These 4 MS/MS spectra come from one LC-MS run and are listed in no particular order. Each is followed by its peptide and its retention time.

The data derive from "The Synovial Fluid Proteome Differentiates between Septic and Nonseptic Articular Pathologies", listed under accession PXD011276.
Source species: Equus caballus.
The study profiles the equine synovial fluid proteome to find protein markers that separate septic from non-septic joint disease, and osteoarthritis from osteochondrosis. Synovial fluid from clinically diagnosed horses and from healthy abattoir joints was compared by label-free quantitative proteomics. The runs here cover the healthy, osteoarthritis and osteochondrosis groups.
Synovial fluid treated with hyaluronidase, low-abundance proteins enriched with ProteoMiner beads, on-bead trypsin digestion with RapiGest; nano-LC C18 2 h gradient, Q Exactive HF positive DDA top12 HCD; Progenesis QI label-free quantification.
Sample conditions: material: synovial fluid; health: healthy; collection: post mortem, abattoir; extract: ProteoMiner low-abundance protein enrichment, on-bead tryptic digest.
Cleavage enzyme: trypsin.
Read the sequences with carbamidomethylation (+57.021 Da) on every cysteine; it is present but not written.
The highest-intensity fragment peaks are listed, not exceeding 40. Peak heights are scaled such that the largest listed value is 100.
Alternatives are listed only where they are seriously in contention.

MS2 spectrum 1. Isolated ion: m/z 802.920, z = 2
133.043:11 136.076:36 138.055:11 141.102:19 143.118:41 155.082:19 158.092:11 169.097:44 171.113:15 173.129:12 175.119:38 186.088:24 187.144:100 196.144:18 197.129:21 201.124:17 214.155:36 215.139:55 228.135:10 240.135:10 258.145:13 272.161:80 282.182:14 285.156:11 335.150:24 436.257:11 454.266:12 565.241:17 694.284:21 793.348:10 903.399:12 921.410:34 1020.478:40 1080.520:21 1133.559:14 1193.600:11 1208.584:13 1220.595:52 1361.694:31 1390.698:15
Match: TLGISLVQVETECR
Conf.: 99%
Also possible: n/a
Ions assigned:
- immonium C(cam), 133.043
- int LG-CO, 143.118
- y1-NH3, 158.092
- int LG, 171.113
- int IS-CO, 173.129
- y1, 175.119
- a2, 187.144
- b2-H2O, 197.129
- int IS, 201.124
- b2, 215.139
- int VQ, 228.135
- int GIS-H2O, 240.135
- int GIS, 258.145
- b3, 272.161
- y2, 335.150
- b5-H2O, 454.266
- y4, 565.241
- y5, 694.284
- y6, 793.348
- y7-H2O, 903.399
- y7, 921.410
- y8, 1020.478
- y9, 1133.559
- y10, 1220.595
- y12, 1390.698
Elution time: 48.9 minutes

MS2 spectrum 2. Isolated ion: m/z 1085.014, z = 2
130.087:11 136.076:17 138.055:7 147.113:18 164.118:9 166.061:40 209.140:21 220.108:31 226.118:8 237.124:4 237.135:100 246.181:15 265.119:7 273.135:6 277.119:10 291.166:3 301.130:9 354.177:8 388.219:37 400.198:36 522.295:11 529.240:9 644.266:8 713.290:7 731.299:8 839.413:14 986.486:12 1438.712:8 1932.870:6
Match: VHYEDSPQQVFSTEFEVK
Conf.: 99%
Also possible: n/a
Ions assigned:
- y1-NH3, 130.087
- immonium Y, 136.076
- y1, 147.113
- a2, 209.140
- int PQ, 226.118
- b2, 237.135
- y2, 246.181
- int HY-CO, 273.135
- int EF, 277.119
- int HY, 301.130
- int PQQ, 354.177
- b3, 400.198
- y4, 522.295
- b4, 529.240
- b5, 644.266
- b6-H2O, 713.290
- b6, 731.299
- y7, 839.413
- y8, 986.486
- y12, 1438.712
- y16, 1932.870
Elution time: 45.2 minutes

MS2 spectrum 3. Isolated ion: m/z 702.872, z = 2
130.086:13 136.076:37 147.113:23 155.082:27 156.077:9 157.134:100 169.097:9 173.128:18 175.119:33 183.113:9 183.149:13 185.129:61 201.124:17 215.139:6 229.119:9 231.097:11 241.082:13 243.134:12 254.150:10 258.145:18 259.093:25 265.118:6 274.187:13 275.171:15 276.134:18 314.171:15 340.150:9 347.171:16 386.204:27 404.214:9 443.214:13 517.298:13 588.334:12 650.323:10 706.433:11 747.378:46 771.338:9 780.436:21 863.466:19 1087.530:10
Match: ALEEVFQAIEQK
Conf.: 99%
Also possible: n/a
Ions assigned:
- y1-NH3, 130.086
- y1, 147.113
- a2, 157.134
- b2, 185.129
- int EV-CO, 201.124
- int LE-CO, 215.139
- int EV, 229.119
- int EE-CO, 231.097
- int EE-H2O, 241.082
- int LE, 243.134
- y2-NH3, 258.145
- int EE, 259.093
- y2, 275.171
- int FQ, 276.134
- b3, 314.171
- int FQA, 347.171
- y3-H2O, 386.204
- y3, 404.214
- b4, 443.214
- y4, 517.298
- y5, 588.334
- y7, 863.466
Elution time: 52.8 minutes

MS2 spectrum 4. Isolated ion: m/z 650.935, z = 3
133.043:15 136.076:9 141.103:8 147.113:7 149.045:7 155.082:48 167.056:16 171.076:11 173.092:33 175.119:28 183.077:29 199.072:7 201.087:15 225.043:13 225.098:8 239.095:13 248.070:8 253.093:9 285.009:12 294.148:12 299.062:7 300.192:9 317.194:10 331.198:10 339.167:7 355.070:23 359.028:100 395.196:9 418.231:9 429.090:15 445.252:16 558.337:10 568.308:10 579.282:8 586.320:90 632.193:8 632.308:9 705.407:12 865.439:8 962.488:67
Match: EAESCCDHPCFLQAAR
Conf.: 99%
Also possible: n/a
Ions assigned:
- immonium C(cam), 133.043
- a2, 173.092
- y1, 175.119
- b2-H2O, 183.077
- b2, 201.087
- y3, 317.194
- y4, 445.252
- y5, 558.337
- y6, 705.407
- y7, 865.439
- y8, 962.488
Elution time: 30.2 minutes